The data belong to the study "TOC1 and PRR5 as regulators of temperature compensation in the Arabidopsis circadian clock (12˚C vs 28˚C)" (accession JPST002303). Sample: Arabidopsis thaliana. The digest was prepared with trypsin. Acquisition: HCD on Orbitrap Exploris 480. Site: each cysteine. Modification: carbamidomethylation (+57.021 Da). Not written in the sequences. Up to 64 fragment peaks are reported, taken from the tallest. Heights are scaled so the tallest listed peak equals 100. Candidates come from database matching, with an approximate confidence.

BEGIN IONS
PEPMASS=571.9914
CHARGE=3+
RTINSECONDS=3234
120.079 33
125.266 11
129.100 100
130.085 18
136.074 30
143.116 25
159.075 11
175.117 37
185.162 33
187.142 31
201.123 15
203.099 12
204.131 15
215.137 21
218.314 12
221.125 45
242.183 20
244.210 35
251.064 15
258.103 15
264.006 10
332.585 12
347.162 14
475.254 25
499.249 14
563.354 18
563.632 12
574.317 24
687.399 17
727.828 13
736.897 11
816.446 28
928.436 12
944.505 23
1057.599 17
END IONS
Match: KLSAQELQELVKGDR [0.90]
PTMs: none; Chemical formula: C73H128N22O25; Monoisotopic mass: 1712.9421 Da; Mass error: +6.0 ppm; Backbone bonds with an ion: 9 of 14; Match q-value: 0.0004; Residues whose order the peaks leave open: K1-L2, S3-E6, G13-D14
Matched peaks: 175.12 (y1); 347.16 (y3); 475.25 (y4); 574.32 (y5); 687.40 (y6); 816.45 (y7); 944.51 (y8); 1057.60 (y9); 242.18 (b2)